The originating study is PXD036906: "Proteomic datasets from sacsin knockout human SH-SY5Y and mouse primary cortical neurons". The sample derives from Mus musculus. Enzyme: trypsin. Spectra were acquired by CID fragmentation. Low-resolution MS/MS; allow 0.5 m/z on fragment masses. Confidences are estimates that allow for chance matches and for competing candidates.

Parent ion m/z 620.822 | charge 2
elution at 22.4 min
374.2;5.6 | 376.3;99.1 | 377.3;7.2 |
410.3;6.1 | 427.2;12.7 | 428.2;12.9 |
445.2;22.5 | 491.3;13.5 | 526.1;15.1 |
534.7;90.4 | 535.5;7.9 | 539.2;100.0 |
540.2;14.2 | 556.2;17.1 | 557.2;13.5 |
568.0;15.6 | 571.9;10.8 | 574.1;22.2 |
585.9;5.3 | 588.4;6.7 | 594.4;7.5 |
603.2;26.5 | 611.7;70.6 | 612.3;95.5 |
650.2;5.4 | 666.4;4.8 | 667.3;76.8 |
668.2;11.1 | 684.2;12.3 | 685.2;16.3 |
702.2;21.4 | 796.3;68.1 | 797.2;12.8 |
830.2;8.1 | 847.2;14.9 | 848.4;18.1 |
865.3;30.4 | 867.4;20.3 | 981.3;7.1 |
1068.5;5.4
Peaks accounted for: b4 374.2 | y1 376.3 | y1 13C 377.3 | b5-H2O 427.2 | b5 445.2 | y6++ 491.3 | y7++ 534.7 | y2 539.2 | y2 13C 540.2 | b6-H2O 556.2 | b6 574.1 | precursor-H2O++ 611.7 | y3-NH3 650.2 | y3 667.3 | y3 13C 668.2 | b7-H2O 684.2 | b7-NH3 685.2 | b7 702.2 | y4 796.3 | y4 13C 797.2 | b8-H2O 847.2 | b8 865.3 | y5 867.4 | y6 981.3 | y7 1068.5
Leading candidate: TASNAEQYK[TMT6plex]
Certainty: confident, 99%
Runners-up: nothing close
Mods: a TMT 6/10/11-plex tag on K9
Molecular formula: C50[13C]4H86N13[15N]O19
Matched intensity: 75%
From protein: Actin filament-associated protein 1 (Afap1, Q80YS6)
Neutral mass: 1239.629 Da